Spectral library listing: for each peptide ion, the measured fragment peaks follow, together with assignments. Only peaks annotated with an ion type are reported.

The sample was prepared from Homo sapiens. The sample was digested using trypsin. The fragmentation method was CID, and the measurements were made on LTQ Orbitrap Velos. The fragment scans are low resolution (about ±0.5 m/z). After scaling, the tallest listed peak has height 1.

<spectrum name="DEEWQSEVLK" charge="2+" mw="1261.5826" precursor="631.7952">
<mz>217.2 245.0 260.3 374.1 375.2 470.3 488.5 560.2 575.6 576.6 685.5 703.5 704.6 889.6 890.6 1003.5 1018.6 1019.6 1116.6 1117.7</mz>
<intensity>0.066 0.107 0.050 0.116 0.036 0.061 0.095 0.119 1.000 0.058 0.087 0.267 0.118 0.355 0.150 0.041 0.190 0.095 0.067 0.045</intensity>
<assignment>"a2" "b2" "y2" "b3" "b3 isotope" "y4-H2O" "y4" "b4" "y5" "y5 isotope" "y6-H2O" "y6" "y6 isotope" "y7" "y7 isotope" "b8" "y8" "y8 isotope" "b9" "b9 isotope"</assignment>
</spectrum>
Estimated confidence: 0.99